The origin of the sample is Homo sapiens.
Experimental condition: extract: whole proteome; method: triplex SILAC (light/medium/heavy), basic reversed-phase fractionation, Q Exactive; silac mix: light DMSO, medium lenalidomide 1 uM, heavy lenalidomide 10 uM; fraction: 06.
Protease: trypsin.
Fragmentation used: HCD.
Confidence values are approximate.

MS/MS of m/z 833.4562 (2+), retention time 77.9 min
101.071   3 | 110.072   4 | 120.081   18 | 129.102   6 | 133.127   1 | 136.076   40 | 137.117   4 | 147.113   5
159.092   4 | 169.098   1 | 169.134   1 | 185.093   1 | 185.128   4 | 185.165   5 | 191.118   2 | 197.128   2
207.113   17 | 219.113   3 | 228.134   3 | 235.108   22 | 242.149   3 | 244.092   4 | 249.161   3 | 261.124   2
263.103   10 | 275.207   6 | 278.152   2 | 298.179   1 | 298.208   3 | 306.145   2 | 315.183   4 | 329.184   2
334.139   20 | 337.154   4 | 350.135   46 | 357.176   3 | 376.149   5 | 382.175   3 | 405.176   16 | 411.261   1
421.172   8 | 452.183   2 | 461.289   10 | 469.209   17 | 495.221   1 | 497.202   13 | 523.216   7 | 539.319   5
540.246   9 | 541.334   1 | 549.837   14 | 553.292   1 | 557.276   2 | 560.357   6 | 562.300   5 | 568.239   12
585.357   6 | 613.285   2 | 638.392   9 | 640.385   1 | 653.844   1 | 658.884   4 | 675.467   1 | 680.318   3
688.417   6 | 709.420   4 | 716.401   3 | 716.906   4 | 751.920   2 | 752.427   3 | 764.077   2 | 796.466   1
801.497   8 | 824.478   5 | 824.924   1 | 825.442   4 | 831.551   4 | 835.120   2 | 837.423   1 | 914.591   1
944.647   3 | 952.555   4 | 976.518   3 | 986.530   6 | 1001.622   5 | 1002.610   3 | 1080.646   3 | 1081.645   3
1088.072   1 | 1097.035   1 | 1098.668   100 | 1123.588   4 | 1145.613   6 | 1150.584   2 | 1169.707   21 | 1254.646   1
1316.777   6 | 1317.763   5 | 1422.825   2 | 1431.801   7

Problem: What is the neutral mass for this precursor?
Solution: 1664.898 Da [(m/z − 1.00728) × 2].

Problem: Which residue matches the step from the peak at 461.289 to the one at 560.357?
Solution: The gap amounts to 99.068; the matching residue is valine (V) at residue mass 99.068.

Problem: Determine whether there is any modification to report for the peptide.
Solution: No modifications to list.

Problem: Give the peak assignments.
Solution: 147.11 is y1; 275.21 is y2; 461.29 is y3; 560.36 is y4; 688.42 is y5; 801.50 is y6; 914.59 is y7; 1001.62 is y8; 1098.67 is y9; 549.84 is y9 2+; 1169.71 is y10; 585.36 is y10 2+; 1316.78 is y11; 658.88 is y11 2+; 1431.80 is y12; 716.40 is y12 2+; 751.92 is y13 2+; 235.11 is b2; 350.14 is b3; 497.20 is b4; 568.24 is b5; 129.10 is y1-H2O; 1080.65 is y9-H2O; 1081.65 is y9-NH3; 541.33 is y9-NH3 2+; 207.11 is a2; 469.21 is a4; 540.25 is a5; 169.10 is internal AP; 185.09 is internal PS; 191.12 is internal FA-CO; 219.11 is internal FA; 228.13 is internal QV; 242.15 is internal LQ; 263.10 is internal DF; 298.18 is internal PSL; 315.18 is internal WK; 334.14 is internal ADF; 405.18 is internal ADFA; 411.26 is internal PSLL; 539.32 is internal PSLLQ; 638.39 is internal PSLLQV; 101.07 is imm Q; 120.08 is imm F; 136.08 is imm Y; 159.09 is imm W; 716.91 is y12 2+ isotope; 752.43 is y13 2+ isotope

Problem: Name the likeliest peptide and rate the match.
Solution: YADFAPSLLQVWKK - 99%

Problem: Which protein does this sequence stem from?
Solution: Regulator of nonsense transcripts 2 (UPF2, Q9HAU5), residues 233 to 246.

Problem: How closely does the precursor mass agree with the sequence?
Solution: Theoretical m/z = 833.4536, thus error = +3.1 ppm.

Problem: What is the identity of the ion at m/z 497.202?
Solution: Ion b4 is the peak at m/z 497.202: the first 4 residues (YADF), charge 1+.